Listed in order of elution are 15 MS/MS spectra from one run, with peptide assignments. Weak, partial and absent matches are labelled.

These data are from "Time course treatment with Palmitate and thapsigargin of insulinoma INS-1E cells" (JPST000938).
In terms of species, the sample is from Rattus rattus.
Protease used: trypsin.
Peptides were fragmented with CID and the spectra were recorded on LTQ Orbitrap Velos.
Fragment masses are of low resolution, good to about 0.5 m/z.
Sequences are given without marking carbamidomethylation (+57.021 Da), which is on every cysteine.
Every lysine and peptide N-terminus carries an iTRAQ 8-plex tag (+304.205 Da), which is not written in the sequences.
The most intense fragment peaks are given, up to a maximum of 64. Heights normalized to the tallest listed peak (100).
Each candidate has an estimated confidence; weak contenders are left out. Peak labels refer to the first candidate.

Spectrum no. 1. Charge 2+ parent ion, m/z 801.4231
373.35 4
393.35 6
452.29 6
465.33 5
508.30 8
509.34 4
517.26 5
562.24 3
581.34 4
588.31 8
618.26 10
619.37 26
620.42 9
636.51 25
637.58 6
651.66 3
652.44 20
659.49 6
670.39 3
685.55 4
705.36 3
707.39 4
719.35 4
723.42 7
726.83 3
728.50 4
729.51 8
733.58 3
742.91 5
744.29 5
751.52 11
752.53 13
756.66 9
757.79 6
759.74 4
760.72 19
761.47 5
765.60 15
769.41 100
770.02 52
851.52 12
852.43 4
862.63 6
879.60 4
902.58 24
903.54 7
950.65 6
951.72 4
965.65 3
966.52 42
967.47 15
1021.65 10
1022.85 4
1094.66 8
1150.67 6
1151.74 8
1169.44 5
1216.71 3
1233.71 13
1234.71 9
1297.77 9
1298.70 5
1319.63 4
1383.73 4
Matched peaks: y2 +GK 508.30, y3 +Q 636.51, y4 +N[Deamidated] 751.52, y5 +Q 879.60, y6 +A 950.65, y7 +A 1021.65, y8 +E 1150.67, b1 +M[Oxidation] 452.29, b2 +E 581.34, b3 +A 652.44, b4 +A 723.42, b5 +Q 851.52, b6 +N[Deamidated] 966.52, b7 +Q 1094.66, b8 +G 1151.74, y3-NH3 619.37, y5-NH3 862.63, b4-H2O 705.36, y3-NH3 isotope 620.42, y3 isotope 637.58, b5 isotope 852.43, y6 isotope 951.72, b6 isotope 967.47, y7 isotope 1022.85
Ranking:
1. M[Oxidation]EAAQN[Deamidated]QGK	0.99
Elemental formula: C52[13C]14H112N18[15N]2O23S | Error: -1.5 ppm | Share of listed intensity explained: 38% | Bonds covered: 8 of 8 | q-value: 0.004 | Source protein: Ribosome-binding protein 1 (Rrbp1, F1M853) | Order taken from the database: none

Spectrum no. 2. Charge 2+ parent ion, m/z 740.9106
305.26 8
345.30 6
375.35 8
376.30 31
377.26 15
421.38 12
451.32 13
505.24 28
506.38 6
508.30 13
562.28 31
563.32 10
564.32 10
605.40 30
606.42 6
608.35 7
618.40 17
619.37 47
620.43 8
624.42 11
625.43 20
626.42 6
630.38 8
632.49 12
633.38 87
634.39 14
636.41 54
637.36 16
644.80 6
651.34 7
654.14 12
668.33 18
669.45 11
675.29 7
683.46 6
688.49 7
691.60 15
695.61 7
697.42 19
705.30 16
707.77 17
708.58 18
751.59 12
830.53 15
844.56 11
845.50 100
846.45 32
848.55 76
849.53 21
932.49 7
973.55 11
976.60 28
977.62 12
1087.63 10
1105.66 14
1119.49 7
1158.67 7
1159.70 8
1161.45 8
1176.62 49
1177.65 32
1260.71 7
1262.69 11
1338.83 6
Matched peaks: y1 +K 451.32, y2 +G 508.30, y3 +Q 636.41, y4 +N[Deamidated] 751.59, y5 +P 848.55, y7 +GA 976.60, y8 +E 1105.66, b1 +A 376.30, b2 +E 505.24, b3 +G 562.28, b4 +A 633.38, b6 +PN[Deamidated] 845.50, b7 +Q 973.55, y3-H2O 618.40, y3-NH3 619.37, y5-H2O 830.53, y8-H2O 1087.63, a4 605.40, b2 isotope 506.38, b3 isotope 563.32, y3-NH3 isotope 620.43, b4 isotope 634.39, y3 isotope 637.36, b6 isotope 846.45, y5 isotope 849.53, y7 isotope 977.62
Ranking:
1. AEGAPN[Deamidated]QGK	0.99
Elemental formula: C49[13C]14H105N17[15N]2O21 | Error: -5.2 ppm | Share of listed intensity explained: 62% | Bonds covered: 8 of 8 | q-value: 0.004 | Source protein: Ribosome-binding protein 1 (Rrbp1, F1M853) | Order taken from the database: none

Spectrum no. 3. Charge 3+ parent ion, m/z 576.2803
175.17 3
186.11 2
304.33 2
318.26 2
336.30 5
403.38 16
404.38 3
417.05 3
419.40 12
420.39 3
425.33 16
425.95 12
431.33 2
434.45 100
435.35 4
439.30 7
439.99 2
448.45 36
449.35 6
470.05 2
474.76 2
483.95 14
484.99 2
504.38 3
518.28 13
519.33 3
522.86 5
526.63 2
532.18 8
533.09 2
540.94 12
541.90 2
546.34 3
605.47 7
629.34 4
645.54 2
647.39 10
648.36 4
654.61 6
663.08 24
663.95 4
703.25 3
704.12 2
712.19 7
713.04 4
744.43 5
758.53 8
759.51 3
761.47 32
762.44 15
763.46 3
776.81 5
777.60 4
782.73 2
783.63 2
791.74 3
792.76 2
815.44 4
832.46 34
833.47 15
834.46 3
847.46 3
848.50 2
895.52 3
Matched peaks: y1 +R 175.17, y2 +E 304.33, y3 +V 403.38, y4 +D 518.28, y5 +E 647.39, y6 +N 761.47, y7 +A 832.46, b1 +N 419.40, b4 +ID[Dehydrated]E 758.53, b5 +H 895.52, b5^2+ 448.45, b6^2+ +A 483.95, b8^2+ +NE 605.47, b9^2+ +D 663.08, b7^2+ or y9-H2O^2+ 540.94, y3 isotope 404.38, b1 isotope 420.39, y4 isotope 519.33, y5 isotope 648.36, b4 isotope 759.51, y6 isotope 762.44, y7 isotope 833.47
Ranking:
1. NID[Dehydrated]EHANEDVER	0.80
2. NIDE[Dehydrated]HANEDVER	0.10

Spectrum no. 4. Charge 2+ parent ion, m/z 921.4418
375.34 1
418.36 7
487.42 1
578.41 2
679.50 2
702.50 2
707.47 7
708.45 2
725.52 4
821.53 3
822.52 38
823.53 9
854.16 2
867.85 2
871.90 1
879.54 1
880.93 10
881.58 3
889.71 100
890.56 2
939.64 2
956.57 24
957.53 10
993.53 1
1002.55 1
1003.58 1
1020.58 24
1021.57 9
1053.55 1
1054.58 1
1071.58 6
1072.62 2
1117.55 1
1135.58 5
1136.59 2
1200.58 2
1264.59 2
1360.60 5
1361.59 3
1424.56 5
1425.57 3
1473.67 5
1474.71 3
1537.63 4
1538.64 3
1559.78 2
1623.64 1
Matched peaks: y3 +VTR 375.34, y9 1020.58, y10 +N[Deamidated] 1135.58, y12 +CE 1424.56, b1 +L 418.36, b2 +C 578.41, b3 +E 707.47, b4 +N[Deamidated] 822.52, b6 +GN 993.53, y9-H2O 1002.55, y10-H2O 1117.55, a3 679.50, b3 isotope 708.45, b4 isotope 823.53, y9 isotope 1021.57, y10 isotope 1136.59, y12 isotope 1425.57
Ranking:
1. LCEN[Deamidated]GNM[Oxidation]NNVVTR	0.99
Elemental formula: C66[13C]7H124N23[15N]O27S2 | Error: -1.3 ppm | Share of listed intensity explained: 37% | Bonds covered: 6 of 12 | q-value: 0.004 | Source protein: Ubiquitin carboxyl-terminal hydrolase 15 (Usp15, Q9R085) | Order taken from the database: G5-N6, M7-V10, V11-R13

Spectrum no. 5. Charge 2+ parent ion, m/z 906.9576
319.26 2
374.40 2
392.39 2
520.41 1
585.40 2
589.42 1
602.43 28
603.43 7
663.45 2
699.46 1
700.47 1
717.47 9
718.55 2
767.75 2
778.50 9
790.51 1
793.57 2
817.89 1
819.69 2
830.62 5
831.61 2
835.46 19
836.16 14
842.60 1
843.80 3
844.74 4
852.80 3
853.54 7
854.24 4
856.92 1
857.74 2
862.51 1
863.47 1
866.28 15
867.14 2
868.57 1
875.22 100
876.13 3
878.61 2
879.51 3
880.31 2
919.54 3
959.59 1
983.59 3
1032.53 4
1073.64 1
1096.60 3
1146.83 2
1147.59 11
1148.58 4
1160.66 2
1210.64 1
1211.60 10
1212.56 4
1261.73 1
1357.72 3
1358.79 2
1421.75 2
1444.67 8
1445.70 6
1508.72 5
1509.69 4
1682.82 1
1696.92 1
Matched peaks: y5 602.43, y6 +N[Deamidated] 717.47, y7 +L 830.62, y10 +SNE 1160.66, b7 983.59, b8 +L 1096.60, b9 +N[Deamidated] 1211.60, y5 isotope 603.43, y6 isotope 718.55, y7 isotope 831.61, b9 isotope 1212.56
Ranking:
1. SGGM[Oxidation]SNELN[Deamidated]NIISR	0.90
2. SGGM[Oxidation]SNELNN[Deamidated]IISR	0.05
Elemental formula: C66[13C]7H125N22[15N]O28S | Error: +0.9 ppm | Share of listed intensity explained: 21% | Bonds covered: 4 of 13 | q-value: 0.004 | Source protein: ATP-citrate synthase (Acly, P16638) | Order taken from the database: S1-M4, S5-E7, N10-R14

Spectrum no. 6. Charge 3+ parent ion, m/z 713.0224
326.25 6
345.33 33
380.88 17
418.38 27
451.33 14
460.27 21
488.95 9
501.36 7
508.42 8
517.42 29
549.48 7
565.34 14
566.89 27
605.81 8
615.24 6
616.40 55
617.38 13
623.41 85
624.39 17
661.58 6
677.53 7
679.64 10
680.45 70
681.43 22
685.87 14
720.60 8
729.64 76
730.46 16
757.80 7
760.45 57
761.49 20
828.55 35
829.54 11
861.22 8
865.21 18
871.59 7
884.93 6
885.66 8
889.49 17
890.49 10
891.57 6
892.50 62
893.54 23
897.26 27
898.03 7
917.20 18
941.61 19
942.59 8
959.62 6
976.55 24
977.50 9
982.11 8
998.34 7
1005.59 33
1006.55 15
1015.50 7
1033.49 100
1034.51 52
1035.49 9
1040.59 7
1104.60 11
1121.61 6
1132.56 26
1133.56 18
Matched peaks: y3 +VAR 345.33, y4 +D 460.27, y5 +Y 623.41, y6 +H 760.45, y6^2+ 380.88, y7 +E 889.49, y8 +S 976.55, y8^2+ 488.95, y9 +G 1033.49, y9^2+ 517.42, y10 +V 1132.56, y10^2+ 566.89, y13^2+ +PN[Deamidated]I 729.64, b1 +I 418.38, b2 +M[Oxidation] 565.34, b3 +D 680.45, b5 +PN[Deamidated] 892.50, b6 +I 1005.59, b7 +V 1104.60, b13^2+ 897.26, b15^2+ +VA 982.11, y9-H2O 1015.50, y9-H2O^2+ 508.42, y13-H2O^2+ 720.60, y5 isotope 624.39, b3 isotope 681.43, y6 isotope 761.49, y7 isotope 890.49, b5 isotope 893.54, y8 isotope 977.50, b6 isotope 1006.55, y9 isotope 1034.51, y10 isotope 1133.56
Ranking:
1. IM[Oxidation]DPN[Deamidated]IVGSEHYDVAR	0.95
Elemental formula: C85[13C]7H145N24[15N]O31S | Error: -0.5 ppm | Share of listed intensity explained: 73% | Bonds covered: 13 of 15 | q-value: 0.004 | Order taken from the database: P4-N5, V14-A15

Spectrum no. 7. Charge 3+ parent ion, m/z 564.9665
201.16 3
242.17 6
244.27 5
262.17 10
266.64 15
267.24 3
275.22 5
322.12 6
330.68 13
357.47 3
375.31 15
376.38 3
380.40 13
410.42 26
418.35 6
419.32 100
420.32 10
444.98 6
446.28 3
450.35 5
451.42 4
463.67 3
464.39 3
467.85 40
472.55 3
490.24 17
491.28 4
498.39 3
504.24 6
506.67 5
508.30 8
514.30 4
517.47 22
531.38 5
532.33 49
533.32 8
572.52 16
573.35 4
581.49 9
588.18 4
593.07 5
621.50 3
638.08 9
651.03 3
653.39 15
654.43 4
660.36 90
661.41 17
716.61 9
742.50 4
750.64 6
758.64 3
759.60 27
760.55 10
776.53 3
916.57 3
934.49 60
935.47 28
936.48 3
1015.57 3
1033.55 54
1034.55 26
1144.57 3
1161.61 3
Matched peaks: y2 +SR 262.17, y3 +I 375.31, y4 +D 490.24, y5 +Y 653.39, y7^2+ +S[Dehydrated]P 410.42, y8 +D 934.49, y8^2+ 467.85, y9 +V 1033.55, y9^2+ 517.47, y10 +Q 1161.61, y10^2+ 581.49, y11^2+ +I 638.08, b1 +N 419.32, b2 +I 532.33, b4 +QV 759.60, b4^2+ 380.40, b10^2+ 716.61, y2-H2O 244.27, y9-H2O 1015.57, y9-H2O^2+ 508.30, y10-NH3 1144.57, y10-H2O^2+ 572.52, b2-H2O 514.30, b4-NH3 742.50, y3 isotope 376.38, b1 isotope 420.32, y4 isotope 491.28, b2 isotope 533.32, y5 isotope 654.43, b4 isotope 760.55, y8 isotope 935.47, y9 isotope 1034.55
Ranking:
1. NIQVDS[Dehydrated]PYDISR	0.75
2. NIQVD[Dehydrated]SPYDISR	0.15
Source protein: Dolichyl-diphosphooligosaccharide--protein glycosyltransferase subunit 1 (Rpn1, P07153)

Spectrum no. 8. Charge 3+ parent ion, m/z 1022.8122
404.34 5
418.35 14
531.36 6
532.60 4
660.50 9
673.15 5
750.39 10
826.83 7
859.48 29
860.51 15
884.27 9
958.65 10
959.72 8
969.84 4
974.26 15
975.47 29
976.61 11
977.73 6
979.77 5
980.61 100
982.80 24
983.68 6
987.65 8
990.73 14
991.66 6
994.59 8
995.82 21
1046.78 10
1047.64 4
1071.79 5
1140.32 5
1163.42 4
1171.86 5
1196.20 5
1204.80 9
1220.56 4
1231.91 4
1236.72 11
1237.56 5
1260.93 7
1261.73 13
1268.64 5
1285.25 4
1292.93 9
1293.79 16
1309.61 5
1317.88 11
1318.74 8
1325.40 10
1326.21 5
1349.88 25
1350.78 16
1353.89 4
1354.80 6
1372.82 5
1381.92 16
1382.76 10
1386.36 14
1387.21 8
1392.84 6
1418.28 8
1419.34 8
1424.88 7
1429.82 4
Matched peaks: y17^2+ 1046.78, y21^2+ 1268.64, y22^2+ +I 1325.40, b1 +L 418.35, b2 +I 531.36, b3 +E 660.50, b6 +AED 975.47, b8 +NM 1220.56, b21^2+ 1418.28, y6-NH3 750.39, y16-H2O^2+ 980.61, b6 isotope 976.61
Ranking:
1. LIEAEDNMNCQM[Dioxidation]SNITVTYRDGR	0.25
2. LIEAEDNM[Dioxidation]NCQMSNITVTYRDGR	0.10

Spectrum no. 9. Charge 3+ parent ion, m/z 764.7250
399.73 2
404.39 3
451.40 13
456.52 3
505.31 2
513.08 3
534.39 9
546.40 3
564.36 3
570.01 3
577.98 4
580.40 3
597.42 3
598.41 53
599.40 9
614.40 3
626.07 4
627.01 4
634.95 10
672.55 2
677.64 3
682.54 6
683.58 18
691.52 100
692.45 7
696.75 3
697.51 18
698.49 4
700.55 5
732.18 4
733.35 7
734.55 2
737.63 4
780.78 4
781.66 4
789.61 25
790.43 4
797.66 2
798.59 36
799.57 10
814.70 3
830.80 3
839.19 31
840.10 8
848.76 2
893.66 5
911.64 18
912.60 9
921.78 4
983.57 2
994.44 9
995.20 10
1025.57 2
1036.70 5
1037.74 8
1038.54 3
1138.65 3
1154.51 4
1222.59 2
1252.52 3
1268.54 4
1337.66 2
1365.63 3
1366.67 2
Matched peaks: y1 +K 451.40, y2 +M[Oxidation] 598.41, y3 +V 697.51, y4 +T 798.59, y5 +L 911.64, y7 +NI 1138.65, y7^2+ 570.01, b7 1025.57, b8 +E 1154.51, b8^2+ 577.98, b9 +N 1268.54, b10^2+ +I 691.52, y2-H2O 580.40, y5-H2O 893.66, b12-H2O^2+ 789.61, b13-H2O^2+ 839.19, y2 isotope 599.40, y3 isotope 698.49, y4 isotope 799.57, y5 isotope 912.60
Ranking:
1. AGDM[Dioxidation]ENAENILTVM[Oxidation]K	0.80

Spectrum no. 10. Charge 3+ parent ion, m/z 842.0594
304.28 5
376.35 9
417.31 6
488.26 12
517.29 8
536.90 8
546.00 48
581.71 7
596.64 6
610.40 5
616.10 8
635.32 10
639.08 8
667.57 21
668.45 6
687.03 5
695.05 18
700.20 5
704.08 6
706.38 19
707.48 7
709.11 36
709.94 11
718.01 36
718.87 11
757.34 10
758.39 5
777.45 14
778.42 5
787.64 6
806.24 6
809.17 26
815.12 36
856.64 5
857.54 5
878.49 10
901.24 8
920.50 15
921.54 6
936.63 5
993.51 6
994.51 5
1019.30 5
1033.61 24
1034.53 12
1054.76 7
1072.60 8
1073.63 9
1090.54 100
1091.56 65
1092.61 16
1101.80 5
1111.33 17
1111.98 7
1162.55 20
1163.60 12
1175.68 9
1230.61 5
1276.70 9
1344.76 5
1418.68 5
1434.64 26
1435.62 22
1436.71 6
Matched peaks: y2 +ER 304.28, y3 +L 417.31, y4 +A 488.26, y5 +M[Oxidation] 635.32, y6 +A 706.38, y7 +A 777.45, y8 +T 878.49, y9 +D 993.51, y10 +P 1090.54, y10^2+ 546.00, b1 +A 376.35, b4 +SM[Dioxidation]M 757.34, b5 +Y 920.50, b6 +L 1033.61, b6^2+ 517.29, b7 +E 1162.55, b8 +N 1276.70, b10 +GT 1434.64, b10^2+ 718.01, b18^2+ 1111.33, b19^2+ +E 1175.68, y10-H2O^2+ 536.90, y12-H2O 1230.61, b10-H2O^2+ 709.11, b12-H2O^2+ 815.12, b15-H2O^2+ 936.63, y6 isotope 707.48, b4 isotope 758.39, y7 isotope 778.42, b5 isotope 921.54, b6 isotope 1034.53, y10 isotope 1091.56, b7 isotope 1163.60, b10 isotope 1435.62
Ranking:
1. ASM[Dioxidation]MYLENGTPDTAAM[Oxidation]ALER	0.50
2. ASMM[Dioxidation]YLENGTPDTAAM[Oxidation]ALER	0.40

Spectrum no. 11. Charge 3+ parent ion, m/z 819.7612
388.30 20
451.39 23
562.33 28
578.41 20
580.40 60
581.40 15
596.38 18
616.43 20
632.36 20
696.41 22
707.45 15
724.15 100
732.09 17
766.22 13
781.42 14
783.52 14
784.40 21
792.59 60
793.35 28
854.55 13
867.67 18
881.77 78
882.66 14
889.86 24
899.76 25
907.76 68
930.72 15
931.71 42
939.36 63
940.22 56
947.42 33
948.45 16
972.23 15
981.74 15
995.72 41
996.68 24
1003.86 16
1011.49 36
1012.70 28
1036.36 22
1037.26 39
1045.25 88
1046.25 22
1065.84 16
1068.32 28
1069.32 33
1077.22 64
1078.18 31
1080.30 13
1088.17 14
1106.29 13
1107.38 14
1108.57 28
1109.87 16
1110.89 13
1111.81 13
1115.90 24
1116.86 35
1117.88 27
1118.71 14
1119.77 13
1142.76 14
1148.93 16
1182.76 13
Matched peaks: y1 +K 451.39, y2 +E 580.40, y4 +PD 792.59, y10^2+ 724.15, y11^2+ +D 781.42, y13^2+ +AE 881.77, y15^2+ +LD 995.72, b3 +M[Dioxidation]LD 696.41, b6 +AED 1011.49, y14^2+ or b14^2+ 939.36
Ranking:
1. M[Dioxidation]LDAEDIVNTARPDEK	0.90
Elemental formula: C89[13C]14H173N27[15N]2O37S | Error: -2.5 ppm | Share of listed intensity explained: 28% | Bonds covered: 7 of 15 | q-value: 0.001 | Order taken from the database: L2-D3, A4-E5, I7-R12, P13-D14

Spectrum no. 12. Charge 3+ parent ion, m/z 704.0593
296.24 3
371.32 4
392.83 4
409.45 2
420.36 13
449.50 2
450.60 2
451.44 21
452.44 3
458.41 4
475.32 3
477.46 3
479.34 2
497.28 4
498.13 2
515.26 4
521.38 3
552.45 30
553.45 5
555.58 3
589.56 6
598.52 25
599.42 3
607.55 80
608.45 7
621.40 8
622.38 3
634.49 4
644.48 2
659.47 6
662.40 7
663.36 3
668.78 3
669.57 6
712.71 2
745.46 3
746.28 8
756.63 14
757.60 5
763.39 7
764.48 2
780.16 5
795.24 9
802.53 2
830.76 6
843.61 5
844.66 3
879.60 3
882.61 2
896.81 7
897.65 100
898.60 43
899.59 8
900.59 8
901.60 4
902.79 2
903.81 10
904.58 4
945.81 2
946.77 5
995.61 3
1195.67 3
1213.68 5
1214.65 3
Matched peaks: y1 +K 451.44, y2 +T 552.45, y4 +GF 756.63, y5 +S 843.61, y6 +G 900.59, y9 +PSE 1213.68, y9^2+ 607.55, b1 +N[Deamidated] 420.36, b2 +G 477.46, b6 897.65, b10^2+ 634.49, y6-H2O 882.61, y9-H2O^2+ 598.52, b6-H2O 879.60, y1 isotope 452.44, y2 isotope 553.45, y4 isotope 757.60, y5 isotope 844.66, b6 isotope 898.60, y6 isotope 901.60, y9 isotope 1214.65
Ranking:
1. N[Deamidated]GPLPIPSEGSGFTK	0.98
Elemental formula: C81[13C]14H152N22[15N]2O29 | Error: -0.3 ppm | Share of listed intensity explained: 67% | Bonds covered: 8 of 14 | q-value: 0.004 | Source protein: Ecm29 proteasome adaptor and scaffold (Ecpas, A0A8I6A123) | Order taken from the database: P3-I6, P7-E9, G12-F13

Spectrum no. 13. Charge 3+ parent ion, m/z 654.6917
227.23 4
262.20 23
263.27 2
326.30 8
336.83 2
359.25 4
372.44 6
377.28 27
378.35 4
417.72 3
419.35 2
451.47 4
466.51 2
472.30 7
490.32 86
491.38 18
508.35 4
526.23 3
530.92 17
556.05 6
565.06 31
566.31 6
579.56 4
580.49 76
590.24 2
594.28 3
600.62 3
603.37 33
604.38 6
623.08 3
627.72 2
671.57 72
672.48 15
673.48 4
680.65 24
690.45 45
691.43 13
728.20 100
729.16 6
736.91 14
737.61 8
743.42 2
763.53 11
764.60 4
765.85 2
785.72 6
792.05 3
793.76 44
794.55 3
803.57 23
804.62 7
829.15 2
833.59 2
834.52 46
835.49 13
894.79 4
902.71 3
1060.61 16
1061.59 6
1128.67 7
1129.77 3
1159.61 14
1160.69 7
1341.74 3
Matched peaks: y2 +SR 262.20, y3 +N[Deamidated] 377.28, y5 +LI 603.37, y6 +S 690.45, y7 +I 803.57, y8 +V 902.71, y10 +PE 1128.67, y10^2+ 565.06, y11^2+ +A 600.62, b1 +N 419.35, b4 +ALC 763.53, b5 +A 834.52, b7 +PE 1060.61, b7^2+ 530.92, b8 +V 1159.61, b8^2+ 580.49, b12^2+ 793.76, y3-H2O 359.25, y4 or b2 490.32, b10-H2O^2+ or y12-H2O^2+ 671.57, y12^2+ or b10^2+ 680.65, b11-H2O^2+ or y13-H2O^2+ 728.20, y13^2+ or b11^2+ 736.91, y3 isotope 378.35, y5 isotope 604.38, y6 isotope 691.43, b4 isotope 764.60, y7 isotope 804.62, b5 isotope 835.49, b7 isotope 1061.59, y10 isotope 1129.77, b8 isotope 1160.69
Ranking:
1. NALCAPEVISLIN[Deamidated]SR	0.95
Elemental formula: C77[13C]7H144N23[15N]O27S | Error: -1.3 ppm | Share of listed intensity explained: 84% | Bonds covered: 9 of 14 | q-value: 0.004 | Order taken from the database: A2-C4, P6-E7, S14-R15

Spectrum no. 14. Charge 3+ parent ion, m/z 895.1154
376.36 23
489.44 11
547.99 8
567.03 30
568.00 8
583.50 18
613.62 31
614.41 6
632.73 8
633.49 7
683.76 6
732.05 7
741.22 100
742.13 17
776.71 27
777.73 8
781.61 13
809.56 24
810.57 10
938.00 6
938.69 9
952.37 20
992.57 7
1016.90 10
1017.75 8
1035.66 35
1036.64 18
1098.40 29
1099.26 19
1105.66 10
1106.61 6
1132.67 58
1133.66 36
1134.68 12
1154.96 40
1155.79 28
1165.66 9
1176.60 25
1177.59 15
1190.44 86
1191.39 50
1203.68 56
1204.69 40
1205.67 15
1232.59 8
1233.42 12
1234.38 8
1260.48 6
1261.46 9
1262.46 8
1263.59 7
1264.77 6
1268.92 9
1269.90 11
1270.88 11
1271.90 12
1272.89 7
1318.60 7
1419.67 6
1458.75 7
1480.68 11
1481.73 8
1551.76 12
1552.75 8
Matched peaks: no ion series assigned
Ranking: none found

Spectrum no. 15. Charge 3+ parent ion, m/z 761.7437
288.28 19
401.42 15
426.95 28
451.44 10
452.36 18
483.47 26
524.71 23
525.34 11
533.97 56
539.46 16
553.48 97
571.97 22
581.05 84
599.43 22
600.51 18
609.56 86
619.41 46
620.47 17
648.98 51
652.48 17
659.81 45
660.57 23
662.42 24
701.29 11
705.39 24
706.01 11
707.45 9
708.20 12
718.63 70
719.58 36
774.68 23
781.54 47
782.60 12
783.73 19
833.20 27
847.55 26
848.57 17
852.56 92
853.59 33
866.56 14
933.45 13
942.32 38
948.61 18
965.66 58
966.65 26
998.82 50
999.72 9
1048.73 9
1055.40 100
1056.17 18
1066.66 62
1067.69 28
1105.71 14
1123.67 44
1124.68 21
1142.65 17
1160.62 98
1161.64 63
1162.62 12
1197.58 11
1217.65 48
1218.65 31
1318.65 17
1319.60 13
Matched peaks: y2 +IR 288.28, y3 +L 401.42, y4 +W[Dioxidation] 619.41, y6 +EV 847.55, y7 +T 948.61, y9 +PD 1160.62, y9^2+ 581.05, y10 +G 1217.65, y10^2+ 609.56, y11 +T 1318.65, y11^2+ 659.81, b1 +F 452.36, b2 +S 539.46, b3 +L 652.48, b4 +E 781.54, b5 +A 852.56, b5^2+ 426.95, b6 +L 965.66, b6^2+ 483.47, b7 +T 1066.66, b8 +G 1123.67, b12^2+ 783.73, b13^2+ +V 833.20, b14^2+ +W[Dioxidation] 942.32, b15^2+ +L 998.82, b16^2+ +I 1055.40, y9-H2O 1142.65, y9-H2O^2+ 571.97, y12-H2O^2+ 707.45, b7-H2O 1048.73, b8-H2O 1105.71, b8-H2O^2+ 553.48, b12-H2O^2+ 774.68, y5 or b11^2+ 718.63, y4 isotope 620.47, b4 isotope 782.60, y6 isotope 848.57, b5 isotope 853.59, b6 isotope 966.65, b7 isotope 1067.69, b8 isotope 1124.68, y9 isotope 1161.64, y10 isotope 1218.65, y11 isotope 1319.60
Ranking:
1. FSLEALTGPDTEVW[Dioxidation]LIR	0.90
Elemental formula: C97[13C]7H163N24[15N]O32 | Error: -0.4 ppm | Share of listed intensity explained: 80% | Bonds covered: 15 of 16 | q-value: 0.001 | Source protein: DNA-directed RNA polymerase I subunit RPA34 (Polr1g, A6J8M5) | Order taken from the database: P9-D10